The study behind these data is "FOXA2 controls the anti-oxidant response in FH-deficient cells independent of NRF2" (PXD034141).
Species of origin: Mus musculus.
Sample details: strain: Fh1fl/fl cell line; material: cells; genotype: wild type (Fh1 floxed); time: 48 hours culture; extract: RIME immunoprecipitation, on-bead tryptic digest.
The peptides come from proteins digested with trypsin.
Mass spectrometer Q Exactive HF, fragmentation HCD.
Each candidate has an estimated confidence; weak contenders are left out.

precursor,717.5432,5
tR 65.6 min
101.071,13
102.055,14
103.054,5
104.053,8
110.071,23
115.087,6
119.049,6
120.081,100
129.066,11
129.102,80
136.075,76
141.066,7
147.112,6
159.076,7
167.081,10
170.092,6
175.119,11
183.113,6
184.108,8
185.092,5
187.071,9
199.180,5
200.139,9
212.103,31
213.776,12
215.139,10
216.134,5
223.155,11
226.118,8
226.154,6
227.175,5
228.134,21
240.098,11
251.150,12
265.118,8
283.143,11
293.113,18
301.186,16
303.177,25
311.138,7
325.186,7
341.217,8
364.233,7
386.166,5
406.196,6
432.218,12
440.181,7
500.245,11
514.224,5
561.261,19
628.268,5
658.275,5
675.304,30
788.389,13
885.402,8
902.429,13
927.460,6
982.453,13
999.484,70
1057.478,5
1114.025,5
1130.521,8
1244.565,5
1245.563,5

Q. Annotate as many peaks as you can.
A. y1 at 175.12; y2 at 303.18; y3 at 432.22; y4 at 561.26; y5 at 675.30; y6 at 788.39; y7 at 902.43; y8 at 999.48; y8^2 at 500.25; y9 at 1130.52; y10 at 1244.57; b2 at 187.07; b4 at 386.17; b5 at 514.22; b6 at 628.27; b18^2 at 1057.48; b19^2 at 1114.03; y5-NH3 at 658.28; y7-NH3 at 885.40; y8-NH3 at 982.45; b3-H2O at 240.10; a2 at 159.08; int. PN-CO at 184.11; int. IL-CO at 199.18; int. LN-CO at 200.14; int. PN at 212.10; int. IL at 227.18; int. LN at 228.13; int. YE-CO at 265.12; int. FY-CO at 283.14; int. YE at 293.11; int. FY at 311.14; int. PNL at 325.19; int. ILN at 341.22; int. YEI at 406.20; int. FYE at 440.18; imm(Q) at 101.07; imm(E) at 102.06; imm(M) at 104.05; imm(F) at 120.08; imm(Y) at 136.08; y10 isotope at 1245.56

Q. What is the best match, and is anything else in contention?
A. ADAQQNKFNKDQQSAFYEILNMPNLNEEQR - high